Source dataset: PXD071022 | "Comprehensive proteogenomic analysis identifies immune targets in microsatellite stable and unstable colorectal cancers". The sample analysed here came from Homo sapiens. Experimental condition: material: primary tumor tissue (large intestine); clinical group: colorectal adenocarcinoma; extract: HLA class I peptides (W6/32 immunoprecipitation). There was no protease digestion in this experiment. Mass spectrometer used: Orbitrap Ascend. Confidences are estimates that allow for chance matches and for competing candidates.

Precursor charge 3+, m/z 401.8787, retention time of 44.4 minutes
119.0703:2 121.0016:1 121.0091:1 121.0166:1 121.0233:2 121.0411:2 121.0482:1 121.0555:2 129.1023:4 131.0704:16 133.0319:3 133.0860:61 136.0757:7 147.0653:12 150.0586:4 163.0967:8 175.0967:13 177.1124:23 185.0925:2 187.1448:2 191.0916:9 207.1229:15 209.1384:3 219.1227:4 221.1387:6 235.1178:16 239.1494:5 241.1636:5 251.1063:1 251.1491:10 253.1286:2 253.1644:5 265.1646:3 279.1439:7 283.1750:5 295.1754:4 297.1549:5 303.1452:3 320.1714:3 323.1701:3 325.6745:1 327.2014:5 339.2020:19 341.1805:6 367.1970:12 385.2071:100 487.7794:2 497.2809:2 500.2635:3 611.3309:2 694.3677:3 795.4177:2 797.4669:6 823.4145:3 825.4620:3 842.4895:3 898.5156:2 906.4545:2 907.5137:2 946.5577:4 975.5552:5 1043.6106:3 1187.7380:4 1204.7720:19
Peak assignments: 150.0586 -> y1+ | 251.1063 -> y2+ | 320.1714 -> b2+ | 611.3309 -> b4+ | 825.4620 -> b6+ | 303.1452 -> b2-NH3+ | 694.3677 -> b5-H2O+ | 797.4669 -> a6+ | 136.0757 -> Y immonium
Peptide: YRYKTIQTM, highly likely
Modifications: none
Chemical formula: C54H86N14O15S
Theoretical neutral mass: 1202.6118 Da
Backbone bonds with an ion: 5 of 8
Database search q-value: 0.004
Source protein: Signal transducer and activator of transcription 4 (STAT4, Q14765)
Position in protein: 173-181
Taxon: Homo sapiens
Measured neutral mass: 1202.614 Da